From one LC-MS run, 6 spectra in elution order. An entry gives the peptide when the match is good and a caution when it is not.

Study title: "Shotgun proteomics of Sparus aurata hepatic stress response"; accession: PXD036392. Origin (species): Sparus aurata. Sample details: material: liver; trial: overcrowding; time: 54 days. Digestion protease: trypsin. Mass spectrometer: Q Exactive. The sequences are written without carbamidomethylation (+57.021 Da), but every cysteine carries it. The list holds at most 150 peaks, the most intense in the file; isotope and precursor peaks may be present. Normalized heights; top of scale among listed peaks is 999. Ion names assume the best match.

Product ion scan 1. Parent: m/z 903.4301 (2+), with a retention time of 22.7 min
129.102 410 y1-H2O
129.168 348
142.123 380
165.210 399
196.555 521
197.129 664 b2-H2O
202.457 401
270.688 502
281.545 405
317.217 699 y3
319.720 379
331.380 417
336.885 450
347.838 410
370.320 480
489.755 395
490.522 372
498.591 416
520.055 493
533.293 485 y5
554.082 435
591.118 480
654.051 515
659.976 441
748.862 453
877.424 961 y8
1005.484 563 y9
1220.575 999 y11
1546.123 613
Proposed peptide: LTENQSQQSEQSEGLK (prob. 90%)
Chemical formula: C72H120N22O32; Cleavages seen: 5 of 15; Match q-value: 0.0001; Protein match: Coiled-coil domain containing 88C (CCDC88C, A0A671X942); Position in protein: 1223-1238; Species: Sparus aurata; Order taken from the database: L1-Q5, S6-Q7, S9-Q11, S12-E13, G14-K16

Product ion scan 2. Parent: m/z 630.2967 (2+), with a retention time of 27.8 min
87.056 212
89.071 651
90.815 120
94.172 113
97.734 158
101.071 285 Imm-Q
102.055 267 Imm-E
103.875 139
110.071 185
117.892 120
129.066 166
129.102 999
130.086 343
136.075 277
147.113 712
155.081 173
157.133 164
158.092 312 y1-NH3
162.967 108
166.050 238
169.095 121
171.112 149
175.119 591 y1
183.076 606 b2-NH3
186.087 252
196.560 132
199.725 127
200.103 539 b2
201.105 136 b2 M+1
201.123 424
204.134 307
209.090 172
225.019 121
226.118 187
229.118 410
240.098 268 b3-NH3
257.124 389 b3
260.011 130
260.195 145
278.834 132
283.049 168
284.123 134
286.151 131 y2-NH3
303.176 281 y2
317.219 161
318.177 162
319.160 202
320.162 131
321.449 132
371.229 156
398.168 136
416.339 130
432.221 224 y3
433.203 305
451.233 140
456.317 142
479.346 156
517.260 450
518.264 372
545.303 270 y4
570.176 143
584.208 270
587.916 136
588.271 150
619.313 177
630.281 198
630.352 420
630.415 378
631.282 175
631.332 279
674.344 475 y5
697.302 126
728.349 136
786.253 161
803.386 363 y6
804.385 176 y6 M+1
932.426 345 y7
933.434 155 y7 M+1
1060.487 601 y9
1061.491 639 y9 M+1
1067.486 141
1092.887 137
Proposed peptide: AQGAEEELEQR (prob. 99%)
Chemical formula: C50H82N16O22; Cleavages seen: 9 of 10; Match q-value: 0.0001; Protein match: Golgin B1 (golgb1, A0A671VXN4); Position in protein: 2398-2408; Species: Sparus aurata; Order taken from the database: A1-Q2

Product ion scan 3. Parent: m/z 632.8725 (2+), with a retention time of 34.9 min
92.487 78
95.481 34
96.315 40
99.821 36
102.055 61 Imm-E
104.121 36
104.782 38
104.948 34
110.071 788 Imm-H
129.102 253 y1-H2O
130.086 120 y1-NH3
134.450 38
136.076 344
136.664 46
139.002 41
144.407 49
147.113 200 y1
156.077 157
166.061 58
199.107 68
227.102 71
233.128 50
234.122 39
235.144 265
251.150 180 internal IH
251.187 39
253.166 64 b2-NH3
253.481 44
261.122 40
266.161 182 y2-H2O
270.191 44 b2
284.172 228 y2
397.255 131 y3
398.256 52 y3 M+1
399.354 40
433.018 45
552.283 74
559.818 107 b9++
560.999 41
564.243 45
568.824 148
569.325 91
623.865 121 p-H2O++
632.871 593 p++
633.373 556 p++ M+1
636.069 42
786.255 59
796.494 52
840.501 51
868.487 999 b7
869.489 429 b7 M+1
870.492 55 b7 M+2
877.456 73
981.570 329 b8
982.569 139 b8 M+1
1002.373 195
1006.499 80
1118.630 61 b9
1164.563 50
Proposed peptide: IRQELLDIHK (prob. 90%)
Chemical formula: C56H97N17O16; Cleavages seen: 4 of 9; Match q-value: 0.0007; Protein match: L-glutamate gamma-semialdehyde dehydrogenase (ALDH4A1, A0A671VPN3); Position in protein: 145-154; Species: Sparus aurata; Order taken from the database: I1-R2, Q3-D7

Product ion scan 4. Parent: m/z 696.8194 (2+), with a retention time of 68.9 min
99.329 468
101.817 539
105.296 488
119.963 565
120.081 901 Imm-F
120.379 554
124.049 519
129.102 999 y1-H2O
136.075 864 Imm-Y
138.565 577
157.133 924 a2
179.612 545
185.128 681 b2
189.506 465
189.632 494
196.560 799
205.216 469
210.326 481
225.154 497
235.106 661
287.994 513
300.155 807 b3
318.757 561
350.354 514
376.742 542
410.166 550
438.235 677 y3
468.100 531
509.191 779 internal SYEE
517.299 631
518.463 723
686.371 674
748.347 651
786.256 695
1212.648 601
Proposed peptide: LADFSYEEYQK (prob. 90%)
Chemical formula: C64H89N13O22; Cleavages seen: 3 of 10; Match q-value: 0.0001; Protein match: BOS complex subunit NCLN (NCLN, A0A671YQ74); Position in protein: 86-96; Species: Sparus aurata; Order taken from the database: L1-A2, F4-E8, Y9-K11

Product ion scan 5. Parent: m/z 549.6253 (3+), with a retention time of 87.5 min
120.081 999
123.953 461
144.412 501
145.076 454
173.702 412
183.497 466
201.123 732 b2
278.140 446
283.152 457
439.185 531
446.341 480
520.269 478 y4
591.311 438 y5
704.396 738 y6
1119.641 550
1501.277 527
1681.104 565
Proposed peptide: LSTDDLNALIAHAHR (prob. 90%)
Chemical formula: C70H115N23O23; Cleavages seen: 4 of 14; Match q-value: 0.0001; Protein match: MICOS complex subunit MIC60 (IMMT, A0A671VUM2); Position in protein: 399-413; Species: Sparus aurata; Order taken from the database: L1-S2, T3-L9, H12-R15

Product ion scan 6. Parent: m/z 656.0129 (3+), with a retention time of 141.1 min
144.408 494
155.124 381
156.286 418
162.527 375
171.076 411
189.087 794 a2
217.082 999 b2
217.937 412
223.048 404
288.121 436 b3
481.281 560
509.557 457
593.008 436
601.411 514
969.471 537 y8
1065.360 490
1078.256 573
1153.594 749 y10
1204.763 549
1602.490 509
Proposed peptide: SEAEIAVIALETLEGHQR (prob. 60%)